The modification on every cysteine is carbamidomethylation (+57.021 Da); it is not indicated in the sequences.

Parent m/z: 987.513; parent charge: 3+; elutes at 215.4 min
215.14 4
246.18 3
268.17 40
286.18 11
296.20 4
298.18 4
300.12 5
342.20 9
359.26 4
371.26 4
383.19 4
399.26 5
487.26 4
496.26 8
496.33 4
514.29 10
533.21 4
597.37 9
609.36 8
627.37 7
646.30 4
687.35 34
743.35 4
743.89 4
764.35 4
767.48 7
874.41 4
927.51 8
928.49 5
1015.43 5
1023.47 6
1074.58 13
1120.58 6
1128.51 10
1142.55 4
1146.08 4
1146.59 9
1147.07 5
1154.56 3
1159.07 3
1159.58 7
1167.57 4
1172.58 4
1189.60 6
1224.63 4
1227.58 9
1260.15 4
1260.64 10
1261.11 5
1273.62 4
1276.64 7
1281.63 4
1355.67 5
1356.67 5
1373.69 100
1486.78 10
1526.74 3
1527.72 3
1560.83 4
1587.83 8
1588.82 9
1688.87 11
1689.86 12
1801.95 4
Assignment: ATILDLSCNK(+43.01)LTTLPSDFCGLTHLVK
Certainty: 99%
Chemical formula: C129H214N34O41S2; Calculated mass: 2959.5147 Da; Matched intensity: 75%; Cleavages seen: 18 of 25; Protein: Leucine-rich repeat-containing protein 59 (LRRC59, Q96AG4); Position in protein: 41-66; Neutral mass: 2959.517 Da
Peak assignments: 1373.69 = b12, 268.17 = b3-H2O, 687.35 = b12 2+, 1074.58 = y9, 1689.86 = y15 13C, 286.18 = b3, 1688.87 = y15, 1486.78 = y13, 514.29 = b5, 342.20 = int. ILD, 1588.82 = b14 13C, 597.37 = y5, 1587.83 = b14, 609.36 = b6-H2O, 927.51 = y8, 1159.58 = b10, 1276.64 = y11, 627.37 = b6, 767.48 = y7, 1189.60 = y10, 1356.67 = b12-NH3, 1355.67 = y12-H2O, 300.12 = int. PSD, 399.26 = b4, 1167.57 = y20 2+, 743.89 = y13 2+, 533.21 = int. SCNK(+43.01), 1142.55 = b10-NH3, 1281.63 = y22 2+, 359.26 = y3, 215.14 = int. TI, 496.33 = y4, 1801.95 = y16, 1172.58 = y10-NH3, 371.26 = a4, 298.18 = int. LPS, 1159.07 = y20-NH3 2+, 246.18 = y2

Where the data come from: Taxonomy: Homo sapiens. Experimental condition: strain: LoVo. For digestion, trypsin was used. Ions fragmented via HCD.